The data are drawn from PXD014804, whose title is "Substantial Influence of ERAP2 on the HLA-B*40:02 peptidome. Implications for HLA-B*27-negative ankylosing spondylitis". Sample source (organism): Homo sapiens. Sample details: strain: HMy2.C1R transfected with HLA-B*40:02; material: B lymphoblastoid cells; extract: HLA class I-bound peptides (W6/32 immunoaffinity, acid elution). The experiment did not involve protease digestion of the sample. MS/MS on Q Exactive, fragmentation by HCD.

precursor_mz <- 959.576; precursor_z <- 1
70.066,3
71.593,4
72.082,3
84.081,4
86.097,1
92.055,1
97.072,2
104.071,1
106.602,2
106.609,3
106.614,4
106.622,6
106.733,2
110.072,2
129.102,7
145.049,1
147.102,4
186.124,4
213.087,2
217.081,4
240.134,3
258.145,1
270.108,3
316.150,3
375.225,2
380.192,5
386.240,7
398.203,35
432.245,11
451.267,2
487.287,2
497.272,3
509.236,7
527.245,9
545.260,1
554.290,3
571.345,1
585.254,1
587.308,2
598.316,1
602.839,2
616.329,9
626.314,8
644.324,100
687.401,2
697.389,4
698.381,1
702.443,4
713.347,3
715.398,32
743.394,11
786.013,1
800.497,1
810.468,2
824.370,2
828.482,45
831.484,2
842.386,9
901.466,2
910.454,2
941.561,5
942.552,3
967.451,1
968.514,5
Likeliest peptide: KEKTEVIL [confident]
PTMs: none
Molecular formula: C43H78N10O14
Calculated monoisotopic mass: 958.5699 Da
Matched intensity: 30%
Cleavages seen: 7 of 7
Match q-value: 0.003
Order taken from the database: none
Fragment annotation:
72.082,V immonium
84.081,K-NH3 immonium
86.097,L/I immonium
258.145,b_2
386.240,b_3
487.287,b_4
598.316,b_5-H2O
616.329,b_5
687.401,a_6
697.389,b_6-H2O
702.443,y_6
715.398,b_6
810.468,b_7-H2O
828.482,b_7
831.484,y_7
941.561,precursor-H2O
942.552,precursor-NH3